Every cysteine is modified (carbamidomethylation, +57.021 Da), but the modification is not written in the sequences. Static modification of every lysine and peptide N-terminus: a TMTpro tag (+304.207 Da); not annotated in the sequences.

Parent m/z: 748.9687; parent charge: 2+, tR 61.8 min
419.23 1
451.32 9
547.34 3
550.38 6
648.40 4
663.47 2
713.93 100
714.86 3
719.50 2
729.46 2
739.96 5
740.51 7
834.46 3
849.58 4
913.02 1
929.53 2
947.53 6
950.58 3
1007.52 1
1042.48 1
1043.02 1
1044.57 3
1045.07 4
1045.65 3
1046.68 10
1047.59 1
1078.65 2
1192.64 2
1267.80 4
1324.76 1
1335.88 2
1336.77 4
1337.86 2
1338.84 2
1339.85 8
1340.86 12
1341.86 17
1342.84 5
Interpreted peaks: {"1046.68": "b7", "451.32": "y1", "550.38": "y2", "947.53": "b6", "739.96": "precursor-H2O²⁺", "648.40": "b3", "849.58": "y5", "834.46": "b5", "547.34": "b2", "950.58": "y6", "663.47": "y3", "719.50": "a4", "729.46": "b4-H2O", "1078.65": "y7", "929.53": "b6-H2O", "1047.59": "b7 iso1", "419.23": "b1"}
Proposed sequence: NQTVSLVK
Probability correct: 0.99
Modified residues: only the fixed ones
Chemical formula: C54[13C]14H119N13[15N]4O19
Monoisotopic mass: 1495.9219 Da
Share of listed intensity explained: 26%
Backbone bonds with an ion: 6 of 7
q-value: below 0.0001
Order taken from the database: V4-S5

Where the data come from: Sample origin: Streptomyces formicae. Experimental condition: material: whole-cell biomass; medium: SFM agar; time: 5 days growth. Digestion protease: trypsin. Acquisition: CID on Orbitrap Eclipse. Fragments were measured at unit resolution, so match them within 0.5 m/z.